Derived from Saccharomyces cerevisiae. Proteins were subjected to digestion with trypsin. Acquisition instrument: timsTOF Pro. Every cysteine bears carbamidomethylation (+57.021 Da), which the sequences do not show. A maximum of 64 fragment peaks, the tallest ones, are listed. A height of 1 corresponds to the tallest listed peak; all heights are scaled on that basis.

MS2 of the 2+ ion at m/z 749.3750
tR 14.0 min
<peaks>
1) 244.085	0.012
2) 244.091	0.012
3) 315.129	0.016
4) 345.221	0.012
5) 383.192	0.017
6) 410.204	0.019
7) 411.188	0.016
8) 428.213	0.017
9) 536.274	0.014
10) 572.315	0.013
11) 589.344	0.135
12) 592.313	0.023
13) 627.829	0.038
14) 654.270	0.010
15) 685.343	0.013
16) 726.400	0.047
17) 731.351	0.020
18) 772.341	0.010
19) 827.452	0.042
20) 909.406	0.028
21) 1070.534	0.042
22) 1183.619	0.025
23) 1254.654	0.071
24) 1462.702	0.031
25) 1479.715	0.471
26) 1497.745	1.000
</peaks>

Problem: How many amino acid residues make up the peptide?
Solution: Its length is 13 residues.

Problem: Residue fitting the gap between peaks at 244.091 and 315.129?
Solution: Observed difference: 71.038. Matching residue: alanine (A). Residue mass: 71.037.

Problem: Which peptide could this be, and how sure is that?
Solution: QDAINETHPFGIR [high]

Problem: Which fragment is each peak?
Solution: 345.221 -> y3, 589.344 -> y5, 726.400 -> y6, 827.452 -> y7, 1070.534 -> y9, 1183.619 -> y10, 592.313 -> y10++, 1254.654 -> y11, 627.829 -> y11++, 685.343 -> y12++, 244.091 -> b2, 315.129 -> b3, 428.213 -> b4, 772.341 -> b7, 909.406 -> b8, 572.315 -> y5-NH3, 410.204 -> b4-H2O, 411.188 -> b4-NH3, 654.270 -> b6-NH3, 1497.745 -> precursor

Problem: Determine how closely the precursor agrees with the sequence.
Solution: That is an error of -1.2 ppm, since the calculated m/z is 749.3759.

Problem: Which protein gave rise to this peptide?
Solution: Low affinity vacuolar monovalent cation/H(+) antiporter (VNX1, P42839), residues 192 to 204.

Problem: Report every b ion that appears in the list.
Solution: b2, b3, b4, b7 and b8.

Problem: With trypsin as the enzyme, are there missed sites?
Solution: No site was missed.